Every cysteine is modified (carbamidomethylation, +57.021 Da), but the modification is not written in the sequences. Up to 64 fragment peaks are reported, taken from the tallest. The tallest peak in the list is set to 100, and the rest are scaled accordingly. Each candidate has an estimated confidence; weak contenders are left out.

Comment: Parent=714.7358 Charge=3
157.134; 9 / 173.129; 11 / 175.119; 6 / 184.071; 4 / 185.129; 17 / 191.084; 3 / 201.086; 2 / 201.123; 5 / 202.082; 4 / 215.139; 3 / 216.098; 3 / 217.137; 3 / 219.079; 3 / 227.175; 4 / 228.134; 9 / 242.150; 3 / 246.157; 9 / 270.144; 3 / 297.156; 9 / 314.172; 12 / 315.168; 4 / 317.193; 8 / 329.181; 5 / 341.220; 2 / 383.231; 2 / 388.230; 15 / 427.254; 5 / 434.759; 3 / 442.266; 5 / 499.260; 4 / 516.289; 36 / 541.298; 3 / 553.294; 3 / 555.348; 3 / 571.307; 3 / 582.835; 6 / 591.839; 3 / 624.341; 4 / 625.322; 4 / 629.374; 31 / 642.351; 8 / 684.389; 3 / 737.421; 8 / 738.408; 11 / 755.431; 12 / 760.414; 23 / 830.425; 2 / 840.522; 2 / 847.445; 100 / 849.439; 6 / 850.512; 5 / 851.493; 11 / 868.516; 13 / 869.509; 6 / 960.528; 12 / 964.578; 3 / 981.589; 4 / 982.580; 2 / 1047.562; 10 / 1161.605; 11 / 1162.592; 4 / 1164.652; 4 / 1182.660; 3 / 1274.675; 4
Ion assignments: [(175.119, "y1 +R"), (246.157, "y2 +A"), (317.193, "y3 +A"), (388.230, "y4 +A"), (516.289, "y5 +Q"), (629.374, "y6 +I"), (760.414, "y7 +M"), (847.445, "y8 +S"), (960.528, "y9 +I"), (1047.562, "y10 +S"), (1161.605, "y11 +N"), (185.129, "b2 +LA"), (314.172, "b3 +E"), (427.254, "b4 +L"), (541.298, "b5 +N"), (642.351, "b6 +T"), (755.431, "b7 +L"), (868.516, "b8 +I"), (981.589, "b9 +L"), (499.260, "y5-NH3"), (830.425, "y8-NH3"), (624.341, "b6-H2O"), (625.322, "b6-NH3"), (737.421, "b7-H2O"), (738.408, "b7-NH3"), (851.493, "b8-NH3"), (964.578, "b9-NH3"), (1164.652, "b11-H2O"), (157.134, "a2"), (840.522, "a8"), (173.129, "int(SI-CO)"), (184.071, "int(NS-H2O)"), (191.084, "int(SM-CO)"), (201.086, "int(AE)"), (201.123, "int(SI)"), (202.082, "int(NS)"), (215.139, "int(TL)"), (216.098, "int(NT)"), (219.079, "int(SM)"), (227.175, "int(LI)"), (228.134, "int(LN)"), (242.150, "int(IQ)"), (297.156, "int(LNS-H2O)"), (315.168, "int(LNS)"), (329.181, "int(LNT)"), (341.220, "int(ILN)"), (442.266, "int(LNTL)")]
Possible sequences: {"LAELNTLILNSISMIQAAAR": 0.99}
Modified residues: none
Elemental formula: C93H164N26O29S
Monoisotopic mass: 2141.1878 Da
Error: -1.1 ppm
Explained intensity: 88%
Backbone bonds with an ion: 18 of 19
Precursor neutral mass: 2141.186 Da
Residues whose order the peaks leave open: L1-A2

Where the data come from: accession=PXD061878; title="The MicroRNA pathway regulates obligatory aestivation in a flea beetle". Origin (species): Psylliodes chrysocephalus. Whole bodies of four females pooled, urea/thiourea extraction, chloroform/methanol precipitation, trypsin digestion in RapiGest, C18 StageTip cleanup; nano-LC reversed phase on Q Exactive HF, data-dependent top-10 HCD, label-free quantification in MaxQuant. Sample details: material: whole body, adult females (pool of 4). The digestion used trypsin. The spectra were recorded with HCD fragmentation.